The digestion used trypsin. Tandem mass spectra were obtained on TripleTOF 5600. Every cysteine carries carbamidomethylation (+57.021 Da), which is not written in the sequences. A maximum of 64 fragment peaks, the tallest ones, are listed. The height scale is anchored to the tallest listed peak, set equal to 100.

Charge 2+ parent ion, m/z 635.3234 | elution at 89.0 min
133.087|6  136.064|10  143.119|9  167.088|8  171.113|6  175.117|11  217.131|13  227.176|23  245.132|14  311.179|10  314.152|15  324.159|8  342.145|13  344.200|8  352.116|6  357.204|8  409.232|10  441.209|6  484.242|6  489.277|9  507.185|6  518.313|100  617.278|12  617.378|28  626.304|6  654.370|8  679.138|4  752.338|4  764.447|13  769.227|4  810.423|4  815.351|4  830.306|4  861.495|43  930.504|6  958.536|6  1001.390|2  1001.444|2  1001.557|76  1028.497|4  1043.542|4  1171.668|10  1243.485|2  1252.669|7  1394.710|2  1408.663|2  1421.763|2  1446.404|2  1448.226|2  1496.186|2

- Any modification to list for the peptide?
  The answer is yes: phosphorylation on S4.

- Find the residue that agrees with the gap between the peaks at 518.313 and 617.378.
  The separation is 99.065, consistent with valine (V) at residue mass 99.068.

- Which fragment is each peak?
  y1 +R 175.117; y4 +PFV 518.313; y5 +V 617.378; y6 +F 764.447; y7 +P 861.495; y8 +S[Phospho] 1028.497; b2 +AV 171.113; b7 752.338; y9-H3PO4 1001.557; a2 143.119; int PFV 344.200

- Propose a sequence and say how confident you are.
  AVAS[Phospho]PFVPFVR
Posterior probability: 0.99

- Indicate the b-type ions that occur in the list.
  b2 and b7.

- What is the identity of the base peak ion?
  Assignment for m/z 518.313: y4, i.e. the last 4 residues (PFVR), charge 1+.